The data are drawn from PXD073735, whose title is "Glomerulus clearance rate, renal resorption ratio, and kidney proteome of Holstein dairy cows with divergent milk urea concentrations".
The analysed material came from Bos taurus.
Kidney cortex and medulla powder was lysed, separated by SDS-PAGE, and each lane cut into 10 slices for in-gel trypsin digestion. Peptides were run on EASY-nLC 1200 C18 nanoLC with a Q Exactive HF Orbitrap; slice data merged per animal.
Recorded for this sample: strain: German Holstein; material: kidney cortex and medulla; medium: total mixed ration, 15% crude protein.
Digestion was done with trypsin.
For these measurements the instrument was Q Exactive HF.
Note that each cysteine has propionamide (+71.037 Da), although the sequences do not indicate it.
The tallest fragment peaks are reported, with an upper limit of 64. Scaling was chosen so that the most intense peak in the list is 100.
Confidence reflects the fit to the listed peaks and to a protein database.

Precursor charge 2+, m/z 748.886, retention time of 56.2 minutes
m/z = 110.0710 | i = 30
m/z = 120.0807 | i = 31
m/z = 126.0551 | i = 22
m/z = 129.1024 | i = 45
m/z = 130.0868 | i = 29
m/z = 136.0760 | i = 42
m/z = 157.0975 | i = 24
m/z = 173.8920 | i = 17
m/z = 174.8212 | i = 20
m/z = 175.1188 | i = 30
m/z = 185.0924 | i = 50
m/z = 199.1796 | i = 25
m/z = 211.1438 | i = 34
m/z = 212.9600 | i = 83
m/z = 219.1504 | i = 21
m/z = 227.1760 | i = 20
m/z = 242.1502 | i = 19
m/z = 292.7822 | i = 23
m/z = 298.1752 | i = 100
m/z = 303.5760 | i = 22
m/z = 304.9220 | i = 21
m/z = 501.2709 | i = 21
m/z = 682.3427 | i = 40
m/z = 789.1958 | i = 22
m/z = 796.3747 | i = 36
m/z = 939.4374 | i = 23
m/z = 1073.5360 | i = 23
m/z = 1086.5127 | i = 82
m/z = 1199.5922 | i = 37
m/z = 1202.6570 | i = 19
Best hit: SPIIFE[+14.0157]NPTYSSK (fairly confident)
Modified residues: methylation on E6
Molecular formula: C69H105N15O22
Bond coverage: 6 of 12
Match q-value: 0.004
Source protein: Low-density lipoprotein receptor-related protein 2 (LRP2, F1N6H1)
Residues: 4512-4524
Precursor neutral mass: 1495.757 Da
Fragment assignments: 120.08 is imm(F); 129.10 is y1-H2O; 130.09 is y1-NH3; 136.08 is imm(Y); 157.10 is a2; 185.09 is b2; 199.18 is internal II-CO; 211.14 is internal PI; 227.18 is internal II; 298.18 is b3; 682.34 is y6; 796.37 is y7; 939.44 is y8; 1086.51 is y9; 1199.59 is y10